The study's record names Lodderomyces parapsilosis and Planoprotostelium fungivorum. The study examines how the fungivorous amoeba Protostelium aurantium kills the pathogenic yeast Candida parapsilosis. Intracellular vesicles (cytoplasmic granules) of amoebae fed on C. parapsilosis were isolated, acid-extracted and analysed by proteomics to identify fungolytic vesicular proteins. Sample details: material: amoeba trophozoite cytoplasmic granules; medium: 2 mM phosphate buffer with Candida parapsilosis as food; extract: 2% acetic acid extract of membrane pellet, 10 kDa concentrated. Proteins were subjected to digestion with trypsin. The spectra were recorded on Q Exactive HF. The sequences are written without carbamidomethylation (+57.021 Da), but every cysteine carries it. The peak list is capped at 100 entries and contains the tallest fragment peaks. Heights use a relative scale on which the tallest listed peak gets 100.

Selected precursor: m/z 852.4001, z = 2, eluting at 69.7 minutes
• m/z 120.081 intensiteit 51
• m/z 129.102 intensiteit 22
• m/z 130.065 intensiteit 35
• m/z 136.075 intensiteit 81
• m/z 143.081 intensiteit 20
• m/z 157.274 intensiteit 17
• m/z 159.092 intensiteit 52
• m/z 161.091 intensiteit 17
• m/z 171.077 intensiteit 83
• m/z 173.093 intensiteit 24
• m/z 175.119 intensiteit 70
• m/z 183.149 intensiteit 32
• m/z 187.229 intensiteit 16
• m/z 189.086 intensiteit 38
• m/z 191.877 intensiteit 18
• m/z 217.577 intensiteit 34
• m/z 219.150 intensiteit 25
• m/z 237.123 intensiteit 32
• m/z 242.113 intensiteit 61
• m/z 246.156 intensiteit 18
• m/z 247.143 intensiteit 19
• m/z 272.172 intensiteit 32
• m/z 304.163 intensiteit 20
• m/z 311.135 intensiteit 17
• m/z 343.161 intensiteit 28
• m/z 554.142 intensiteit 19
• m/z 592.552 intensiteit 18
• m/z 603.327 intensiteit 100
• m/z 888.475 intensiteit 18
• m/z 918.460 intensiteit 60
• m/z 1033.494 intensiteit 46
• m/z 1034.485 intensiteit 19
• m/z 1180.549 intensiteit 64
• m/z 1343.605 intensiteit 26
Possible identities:
- STATYFDSLDWIER: 99%
Modified residues: none
Elemental formula: C77H110N18O26
Calculated mass: 1702.7839 Da
Precursor mass error: +1.0 ppm
Explained intensity: 67%
Backbone bonds with an ion: 8 of 13
Source protein: Glycosyl hydrolase 53 domain-containing protein (PROFUN_09147, A0A2P6MVK9)
Measured neutral mass: 1702.786 Da
Residues the ladder does not order: S1-T2, A3-T4, S8-D10, W11-I12
Peak identities: 603.327 y4; 171.077 b2-H2O; 136.075 Y immonium; 175.119 y1; 1180.549 y9; 242.113 b3-H2O; 918.460 y7; 159.092 W immonium; 120.081 F immonium; 1033.494 y8; 189.086 b2; 343.161 b4-H2O; 1343.605 y10; 173.093 int TA; 304.163 y2; 161.091 a2